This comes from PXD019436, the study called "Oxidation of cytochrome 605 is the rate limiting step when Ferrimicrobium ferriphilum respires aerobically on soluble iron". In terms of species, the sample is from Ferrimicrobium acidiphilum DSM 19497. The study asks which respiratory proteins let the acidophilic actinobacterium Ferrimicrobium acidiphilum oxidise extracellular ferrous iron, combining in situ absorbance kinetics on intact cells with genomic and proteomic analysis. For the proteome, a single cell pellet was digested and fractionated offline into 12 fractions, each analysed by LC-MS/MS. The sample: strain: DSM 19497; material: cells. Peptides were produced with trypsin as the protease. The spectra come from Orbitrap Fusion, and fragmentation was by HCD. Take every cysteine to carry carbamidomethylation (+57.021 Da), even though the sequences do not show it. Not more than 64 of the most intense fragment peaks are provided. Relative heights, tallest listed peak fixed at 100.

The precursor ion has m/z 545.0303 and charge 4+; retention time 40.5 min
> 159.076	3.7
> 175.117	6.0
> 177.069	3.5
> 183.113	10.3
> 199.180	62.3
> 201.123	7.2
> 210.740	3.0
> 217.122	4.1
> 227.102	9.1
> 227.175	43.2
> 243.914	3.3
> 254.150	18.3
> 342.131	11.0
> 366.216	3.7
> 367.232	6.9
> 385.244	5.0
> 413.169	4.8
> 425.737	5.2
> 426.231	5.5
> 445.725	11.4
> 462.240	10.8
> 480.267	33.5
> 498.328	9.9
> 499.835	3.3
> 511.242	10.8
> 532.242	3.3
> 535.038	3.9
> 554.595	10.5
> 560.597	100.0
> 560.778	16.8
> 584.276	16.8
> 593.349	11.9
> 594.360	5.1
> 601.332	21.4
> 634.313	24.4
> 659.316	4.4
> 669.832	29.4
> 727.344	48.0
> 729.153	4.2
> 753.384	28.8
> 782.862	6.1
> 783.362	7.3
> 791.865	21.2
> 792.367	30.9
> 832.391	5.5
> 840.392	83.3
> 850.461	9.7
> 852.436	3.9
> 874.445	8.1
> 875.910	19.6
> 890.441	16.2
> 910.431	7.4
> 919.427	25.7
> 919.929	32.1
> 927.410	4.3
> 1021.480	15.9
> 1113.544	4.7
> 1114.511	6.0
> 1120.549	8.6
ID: LLLSAPEDAFVMHCLPAHR (99%)
Formula: C97H153N27O26S2
Theoretical neutral mass: 2176.0922 Da
Share of listed intensity explained: 82%
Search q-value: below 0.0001
Protein: Ornithine carbamoyltransferase (argF, A0A0D8FQV4)
Position in protein: 335-353
Neutral mass: 2176.092 Da
Residues whose order the peaks leave open: P16-H18
Fragment ions: 159.08 is internal-SA, 175.12 is y1, 183.11 is internal-LS-H2O, 199.18 is a2, 201.12 is internal-LS, 227.10 is internal-PE, 227.18 is b2, 342.13 is internal-PED, 385.24 is internal-LLSA, 413.17 is internal-APED, 445.73 is y7 2+, 480.27 is y4, 498.33 is b5, 511.24 is y8 2+, 560.60 is y14 3+, 560.78 is y9 2+, 584.28 is y15 3+, 593.35 is y5, 634.31 is y10 2+, 669.83 is y11 2+, 727.34 is y12 2+, 753.38 is y6, 782.86 is y13-H2O 2+, 783.36 is y13-H2O 2+ isotope, 791.87 is y13 2+, 792.37 is y13 2+ isotope, 840.39 is y14 2+, 875.91 is y15 2+, 890.44 is y7, 919.43 is y16 2+, 919.93 is y16 2+ isotope, 1021.48 is y8, 1120.55 is y9